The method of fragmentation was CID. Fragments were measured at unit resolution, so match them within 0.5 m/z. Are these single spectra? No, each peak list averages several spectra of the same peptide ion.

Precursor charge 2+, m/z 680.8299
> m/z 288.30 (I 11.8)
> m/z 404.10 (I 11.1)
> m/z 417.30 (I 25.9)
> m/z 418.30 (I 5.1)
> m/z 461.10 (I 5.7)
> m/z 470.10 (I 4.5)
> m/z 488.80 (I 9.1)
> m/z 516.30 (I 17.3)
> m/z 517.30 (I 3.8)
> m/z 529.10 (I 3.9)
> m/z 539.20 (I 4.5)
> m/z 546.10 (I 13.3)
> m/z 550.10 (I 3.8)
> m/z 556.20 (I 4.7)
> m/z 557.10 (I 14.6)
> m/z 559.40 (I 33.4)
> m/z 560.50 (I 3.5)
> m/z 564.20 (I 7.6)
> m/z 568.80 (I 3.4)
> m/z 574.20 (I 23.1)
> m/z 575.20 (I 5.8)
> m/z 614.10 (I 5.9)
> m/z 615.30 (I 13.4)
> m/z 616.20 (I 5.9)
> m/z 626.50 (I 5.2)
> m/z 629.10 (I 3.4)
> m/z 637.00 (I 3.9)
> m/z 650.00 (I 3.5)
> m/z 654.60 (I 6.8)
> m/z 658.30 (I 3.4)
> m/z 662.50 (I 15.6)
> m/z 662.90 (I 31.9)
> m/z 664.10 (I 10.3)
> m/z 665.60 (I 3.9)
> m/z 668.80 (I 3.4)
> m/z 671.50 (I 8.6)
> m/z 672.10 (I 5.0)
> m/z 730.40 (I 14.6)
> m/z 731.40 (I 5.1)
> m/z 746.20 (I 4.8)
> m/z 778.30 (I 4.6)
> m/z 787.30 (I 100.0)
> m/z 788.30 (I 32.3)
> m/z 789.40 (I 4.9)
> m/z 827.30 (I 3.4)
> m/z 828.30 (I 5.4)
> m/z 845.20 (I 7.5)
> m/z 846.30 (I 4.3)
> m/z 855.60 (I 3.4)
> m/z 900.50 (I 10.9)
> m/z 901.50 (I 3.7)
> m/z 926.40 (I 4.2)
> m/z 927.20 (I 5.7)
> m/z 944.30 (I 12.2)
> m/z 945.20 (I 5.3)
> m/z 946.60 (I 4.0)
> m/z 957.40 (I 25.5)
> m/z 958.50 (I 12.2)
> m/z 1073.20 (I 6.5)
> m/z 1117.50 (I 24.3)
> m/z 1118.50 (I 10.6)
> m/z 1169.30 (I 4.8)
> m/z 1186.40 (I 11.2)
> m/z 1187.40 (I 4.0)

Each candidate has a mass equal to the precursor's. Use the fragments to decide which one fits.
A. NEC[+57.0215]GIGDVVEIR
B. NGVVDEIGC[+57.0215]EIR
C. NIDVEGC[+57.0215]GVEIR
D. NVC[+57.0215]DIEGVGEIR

Candidate A: NEC[+57.0215]GIGDVVEIR. Matches among the b and y ions: 18 for A, 7 for B, 8 for C and 9 for D.

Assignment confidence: firm
Fragment assignments: [(288.30, "y2"), (404.10, "b3"), (417.30, "y3"), (418.30, "y3 isotope"), (461.10, "b4"), (516.30, "y4"), (517.30, "y4 isotope"), (546.10, "a5"), (556.20, "b5-H2O"), (557.10, "b5-NH3"), (559.40, "y10++"), (574.20, "b5"), (575.20, "b5 isotope"), (614.10, "b6-NH3"), (615.30, "y5"), (616.20, "y5 isotope"), (730.40, "y6"), (731.40, "y6 isotope"), (746.20, "b7"), (787.30, "y7"), (788.30, "y7 isotope"), (827.30, "b8-H2O"), (828.30, "b8-NH3"), (845.20, "b8"), (846.30, "b8 isotope"), (900.50, "y8"), (901.50, "y8 isotope"), (926.40, "b9-H2O"), (944.30, "b9"), (945.20, "b9 isotope"), (957.40, "y9"), (958.50, "y9 isotope"), (1117.50, "y10"), (1118.50, "y10 isotope"), (1186.40, "b11"), (1187.40, "b11 isotope")]